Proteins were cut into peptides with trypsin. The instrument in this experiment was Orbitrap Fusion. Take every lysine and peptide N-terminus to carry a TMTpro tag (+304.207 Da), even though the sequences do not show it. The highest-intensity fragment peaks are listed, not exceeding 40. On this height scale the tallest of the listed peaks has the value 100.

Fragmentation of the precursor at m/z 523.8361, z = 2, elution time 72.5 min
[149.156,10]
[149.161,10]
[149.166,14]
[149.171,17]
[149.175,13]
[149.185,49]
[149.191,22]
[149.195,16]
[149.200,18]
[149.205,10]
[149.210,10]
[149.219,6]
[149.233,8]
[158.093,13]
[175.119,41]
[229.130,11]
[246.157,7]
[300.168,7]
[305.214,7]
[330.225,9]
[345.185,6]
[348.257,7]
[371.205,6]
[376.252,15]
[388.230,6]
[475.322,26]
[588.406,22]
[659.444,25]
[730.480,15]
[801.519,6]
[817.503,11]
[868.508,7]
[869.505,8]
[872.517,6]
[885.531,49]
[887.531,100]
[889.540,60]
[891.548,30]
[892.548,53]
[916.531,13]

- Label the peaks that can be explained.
  - y1 +R, 175.12
- y2 +A, 246.16
- y4 +AA, 388.23
- b1 +A, 376.25
- b2 +V, 475.32
- b3 +I, 588.41
- b4 +A, 659.44
- b5 +A, 730.48
- b6 +A, 801.52
- y1-NH3, 158.09
- y2-NH3, 229.13
- y3-NH3, 300.17
- y4-NH3, 371.21
- a1, 348.26
- tag ion, 305.21

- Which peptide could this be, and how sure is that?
  AVIAAAAR
Match confidence: high, 99%

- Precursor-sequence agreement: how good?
  Calculated m/z 523.8357 implies an error of +0.7 ppm.

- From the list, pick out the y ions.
  y1, y2 and y4.

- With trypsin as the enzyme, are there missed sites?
  There are none.

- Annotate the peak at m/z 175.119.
  Identity of m/z 175.119: y1 - the last residue (R), charge 1+.